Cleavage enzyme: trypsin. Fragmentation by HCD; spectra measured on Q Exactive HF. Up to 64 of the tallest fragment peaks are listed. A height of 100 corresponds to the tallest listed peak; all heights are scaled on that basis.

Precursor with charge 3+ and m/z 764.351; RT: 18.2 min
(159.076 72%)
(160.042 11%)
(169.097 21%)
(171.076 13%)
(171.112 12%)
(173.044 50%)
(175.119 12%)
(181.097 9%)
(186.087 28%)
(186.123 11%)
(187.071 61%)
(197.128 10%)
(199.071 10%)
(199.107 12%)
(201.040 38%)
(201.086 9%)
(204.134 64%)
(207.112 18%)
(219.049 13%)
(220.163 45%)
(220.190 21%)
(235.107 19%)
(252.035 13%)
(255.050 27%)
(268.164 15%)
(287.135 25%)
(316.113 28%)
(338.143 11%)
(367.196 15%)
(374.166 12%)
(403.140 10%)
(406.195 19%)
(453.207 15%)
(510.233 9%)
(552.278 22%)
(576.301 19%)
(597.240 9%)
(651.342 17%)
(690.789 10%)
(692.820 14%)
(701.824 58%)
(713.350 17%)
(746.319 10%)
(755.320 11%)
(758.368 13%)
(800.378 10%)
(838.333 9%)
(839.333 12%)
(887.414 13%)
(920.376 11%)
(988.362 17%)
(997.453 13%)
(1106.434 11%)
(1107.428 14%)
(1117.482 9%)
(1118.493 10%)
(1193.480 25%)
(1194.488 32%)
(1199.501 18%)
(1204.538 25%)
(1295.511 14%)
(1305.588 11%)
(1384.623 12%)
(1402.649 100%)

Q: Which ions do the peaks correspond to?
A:
mz,ion
204.134,y2
406.195,y4
576.301,y6
713.350,y7
800.378,y8
887.414,y9
1204.538,y12
1305.588,y13
1402.649,y14
701.824,y14++
758.368,y15++
187.071,b2
316.113,b3
403.140,b4
186.123,y2-H2O
1384.623,y14-H2O
692.820,y14-H2O++
159.076,a2
171.112,int GI
181.097,int PT-H2O
186.087,int GQ
199.107,int PT
201.086,int AE
287.135,int TGQ
374.166,int STGQ

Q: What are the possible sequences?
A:
#1 DAESSTGQIPTSTESSHGISDGK	99%

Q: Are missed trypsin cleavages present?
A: Zero missed sites.

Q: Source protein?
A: Early transcribed membrane protein 10.2 (C5HWV5), residues 192 to 214; the same sequence is also encoded elsewhere (other genes: 3).

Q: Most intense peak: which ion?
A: The ion at m/z 1402.649 is y14, corresponding to the last 14 residues (PTSTESSHGISDGK), charge 1+.

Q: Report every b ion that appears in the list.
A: b2, b3 and b4.